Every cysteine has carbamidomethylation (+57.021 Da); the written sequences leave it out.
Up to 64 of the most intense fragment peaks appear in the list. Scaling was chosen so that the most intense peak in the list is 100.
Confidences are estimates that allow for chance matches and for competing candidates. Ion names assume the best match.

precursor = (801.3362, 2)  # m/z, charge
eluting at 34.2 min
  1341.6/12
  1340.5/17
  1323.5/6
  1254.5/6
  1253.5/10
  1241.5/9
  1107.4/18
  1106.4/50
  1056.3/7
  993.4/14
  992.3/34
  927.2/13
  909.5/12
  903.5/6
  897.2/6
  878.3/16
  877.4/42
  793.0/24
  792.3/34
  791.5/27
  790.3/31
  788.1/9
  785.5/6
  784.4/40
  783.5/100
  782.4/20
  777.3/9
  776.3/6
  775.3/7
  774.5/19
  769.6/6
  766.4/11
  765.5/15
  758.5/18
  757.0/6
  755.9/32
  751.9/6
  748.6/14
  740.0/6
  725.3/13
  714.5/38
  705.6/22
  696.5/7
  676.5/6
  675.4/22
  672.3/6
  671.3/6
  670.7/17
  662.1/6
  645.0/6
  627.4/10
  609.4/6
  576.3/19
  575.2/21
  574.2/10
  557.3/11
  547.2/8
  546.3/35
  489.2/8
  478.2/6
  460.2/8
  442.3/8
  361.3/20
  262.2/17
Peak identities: 262.2 -> y2 or b3, 361.3 -> y3, 478.2 -> b5-H2O, 489.2 -> y4, 546.3 -> y5, 547.2 -> y5 isotope, 627.4 -> y11++, 670.7 -> y12++, 675.4 -> y6, 676.5 -> y6 isotope, 714.5 -> y13++, 725.3 -> b7, 790.3 -> y7, 792.3 -> precursor-H2O++, 877.4 -> y8, 878.3 -> y8 isotope, 992.3 -> y9, 993.4 -> y9 isotope, 1056.3 -> b10, 1106.4 -> y10, 1107.4 -> y10 isotope, 1241.5 -> b12, 1253.5 -> y11, 1254.5 -> y11 isotope, 1340.5 -> y12 or b13
Suggested sequence: SSSSFNDSDEGQVSR
Certainty: high
Chemical formula: C62H96N20O30
Mass error: -1.4 ppm

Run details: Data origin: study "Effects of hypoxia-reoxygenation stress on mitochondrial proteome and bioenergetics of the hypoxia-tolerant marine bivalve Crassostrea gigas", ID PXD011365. The origin of the sample is Magallana gigas. Recorded for this sample: material: gill mitochondria; extract: phosphoprotein-enriched mitochondrial proteins. Cleavage enzyme: trypsin. The experiment used CID for fragmentation. Expect fragment mass errors of up to 0.5 m/z.